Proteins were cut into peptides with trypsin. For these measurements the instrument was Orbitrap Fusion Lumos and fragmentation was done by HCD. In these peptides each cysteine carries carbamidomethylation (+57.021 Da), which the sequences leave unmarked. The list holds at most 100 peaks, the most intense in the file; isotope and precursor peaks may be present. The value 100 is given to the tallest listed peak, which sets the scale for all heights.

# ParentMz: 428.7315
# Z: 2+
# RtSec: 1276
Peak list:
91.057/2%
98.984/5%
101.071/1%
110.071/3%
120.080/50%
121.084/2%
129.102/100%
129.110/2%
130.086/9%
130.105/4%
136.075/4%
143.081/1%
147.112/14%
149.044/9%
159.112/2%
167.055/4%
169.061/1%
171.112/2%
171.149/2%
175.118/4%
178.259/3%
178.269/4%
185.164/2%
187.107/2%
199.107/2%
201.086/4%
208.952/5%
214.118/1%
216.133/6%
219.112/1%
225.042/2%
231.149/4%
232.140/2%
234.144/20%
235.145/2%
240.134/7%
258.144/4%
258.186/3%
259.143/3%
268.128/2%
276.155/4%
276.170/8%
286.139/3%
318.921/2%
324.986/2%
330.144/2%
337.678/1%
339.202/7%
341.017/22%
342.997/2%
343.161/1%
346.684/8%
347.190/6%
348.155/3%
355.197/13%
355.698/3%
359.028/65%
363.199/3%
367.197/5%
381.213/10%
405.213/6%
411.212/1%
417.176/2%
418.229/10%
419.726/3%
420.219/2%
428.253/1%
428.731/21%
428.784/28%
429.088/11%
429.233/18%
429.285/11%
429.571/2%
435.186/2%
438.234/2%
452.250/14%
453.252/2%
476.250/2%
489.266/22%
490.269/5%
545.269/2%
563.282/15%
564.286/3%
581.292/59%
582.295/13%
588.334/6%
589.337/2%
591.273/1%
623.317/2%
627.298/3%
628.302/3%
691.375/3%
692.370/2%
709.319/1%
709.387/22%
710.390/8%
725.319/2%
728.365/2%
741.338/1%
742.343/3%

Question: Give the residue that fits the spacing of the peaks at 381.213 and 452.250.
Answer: Measured gap 71.037 versus residue mass 71.037: a match to alanine (A).

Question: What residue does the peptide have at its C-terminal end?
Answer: Lysine, symbol K.

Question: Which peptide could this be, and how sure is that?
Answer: FKEAFSK (0.99)

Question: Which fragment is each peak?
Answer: 120.080 (immonium F), 121.084 (immonium F M+1), 129.102 (y1-H2O), 130.086 (y1-NH3), 130.105 (y1-H2O M+1), 147.112 (y1), 201.086 (internal EA), 216.133 (y2-H2O), 219.112 (internal AF), 234.144 (y2), 235.145 (y2 M+1), 240.134 (internal KE-H2O), 258.144 (internal KE), 259.143 (b2-NH3), 276.170 (b2), 330.144 (internal EAF-H2O), 346.684 (y6-NH3^2), 348.155 (internal EAF), 355.197 (y6^2), 355.698 (y6^2 M+1), 363.199 (y3-H2O), 381.213 (y3), 405.213 (b3), 419.726 (prec-H2O^2), 420.219 (prec-NH3^2), 428.731 (prec^2), 429.233 (prec^2 M+1), 435.186 (internal EAFS), 452.250 (y4), 453.252 (y4 M+1), 476.250 (b4), 563.282 (y5-H2O), 564.286 (y5-H2O M+1), 581.292 (y5), 582.295 (y5 M+1), 623.317 (b5), 691.375 (y6-H2O), 709.387 (y6), 710.390 (y6 M+1)

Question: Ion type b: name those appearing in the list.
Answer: b2, b3, b4 and b5.